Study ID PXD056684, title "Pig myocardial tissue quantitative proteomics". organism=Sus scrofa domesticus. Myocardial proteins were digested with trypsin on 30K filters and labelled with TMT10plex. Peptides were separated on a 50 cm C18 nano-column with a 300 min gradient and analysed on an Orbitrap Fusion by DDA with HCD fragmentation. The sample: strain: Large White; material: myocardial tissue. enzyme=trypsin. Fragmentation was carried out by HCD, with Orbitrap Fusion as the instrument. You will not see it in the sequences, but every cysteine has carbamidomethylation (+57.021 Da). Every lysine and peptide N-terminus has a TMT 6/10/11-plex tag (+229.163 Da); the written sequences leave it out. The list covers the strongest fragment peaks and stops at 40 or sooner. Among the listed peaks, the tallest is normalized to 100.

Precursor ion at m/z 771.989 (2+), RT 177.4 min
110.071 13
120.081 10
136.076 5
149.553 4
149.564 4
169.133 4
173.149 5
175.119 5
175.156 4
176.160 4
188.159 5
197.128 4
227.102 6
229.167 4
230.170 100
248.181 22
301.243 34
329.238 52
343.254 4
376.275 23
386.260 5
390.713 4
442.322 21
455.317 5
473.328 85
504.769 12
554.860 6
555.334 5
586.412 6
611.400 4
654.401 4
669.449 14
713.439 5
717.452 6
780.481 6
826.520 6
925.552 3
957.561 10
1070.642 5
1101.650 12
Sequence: VLPSSLMLPK
P(correct): 0.99
Not ruled out: none
Elemental formula: C66[13C]8H129N13[15N]2O17S; Calculated monoisotopic mass: 1541.9621 Da; Share of listed intensity explained: 69%; Neutral mass: 1541.963 Da; Residues the ladder does not order: P3-S5
Interpreted peaks: 230.170 is tag ion | 301.243 is a1+ | 329.238 is b1+ | 376.275 is y1+ | 442.322 is b2+ | 455.317 is y2-H2O+ | 473.328 is y2+ | 586.412 is y3+ | 713.439 is b5+ | 717.452 is y4+ | 826.520 is b6+ | 957.561 is b7+ | 1070.642 is b8+ | 1101.650 is y8+